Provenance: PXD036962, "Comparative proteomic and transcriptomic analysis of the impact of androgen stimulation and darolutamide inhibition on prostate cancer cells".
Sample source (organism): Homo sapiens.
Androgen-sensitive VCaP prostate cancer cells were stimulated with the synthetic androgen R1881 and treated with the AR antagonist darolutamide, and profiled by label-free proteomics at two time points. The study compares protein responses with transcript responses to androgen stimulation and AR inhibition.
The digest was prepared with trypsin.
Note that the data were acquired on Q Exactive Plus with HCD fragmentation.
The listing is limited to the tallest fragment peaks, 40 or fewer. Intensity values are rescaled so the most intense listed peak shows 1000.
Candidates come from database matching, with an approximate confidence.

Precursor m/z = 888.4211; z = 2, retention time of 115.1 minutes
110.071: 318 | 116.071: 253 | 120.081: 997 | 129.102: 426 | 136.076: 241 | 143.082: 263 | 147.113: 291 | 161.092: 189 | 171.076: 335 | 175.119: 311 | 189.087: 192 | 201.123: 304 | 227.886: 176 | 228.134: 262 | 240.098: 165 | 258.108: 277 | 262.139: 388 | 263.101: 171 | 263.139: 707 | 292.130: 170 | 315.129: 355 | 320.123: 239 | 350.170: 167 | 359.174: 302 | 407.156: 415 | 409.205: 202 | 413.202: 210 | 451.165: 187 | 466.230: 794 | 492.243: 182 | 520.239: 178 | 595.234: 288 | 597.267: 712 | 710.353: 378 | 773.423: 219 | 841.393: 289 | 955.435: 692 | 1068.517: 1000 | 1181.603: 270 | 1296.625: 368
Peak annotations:
mz,ion
120.081,immonium F
129.102,y1-H2O
147.113,y1
161.092,a2
171.076,b2-H2O
189.087,b2
228.134,int(IN)
258.108,b3-H2O
262.139,y2
263.101,int(FD)
292.130,int(SGF)
315.129,b4-H2O
320.123,int(GFD)
359.174,int(INM)
407.156,int(SGFD)
409.205,y3
451.165,int(MGFD)
466.230,y4
595.234,b6
597.267,y5
710.353,y6
841.393,y7
955.435,y8
1068.517,y9
1181.603,y10
1296.625,y11
Top hit: STSGFDIINMLMGFDK
Match probability: 0.99
Chemical formula: C78H122N18O25S2
Calculated monoisotopic mass: 1774.8270 Da
Explained intensity: 73%
Cleavages seen: 12 of 15
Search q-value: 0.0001
From protein: Armadillo-like helical domain-containing protein 3 (ARMH3, Q5T2E6)
Residues whose order the peaks leave open: S1-T2, S3-F5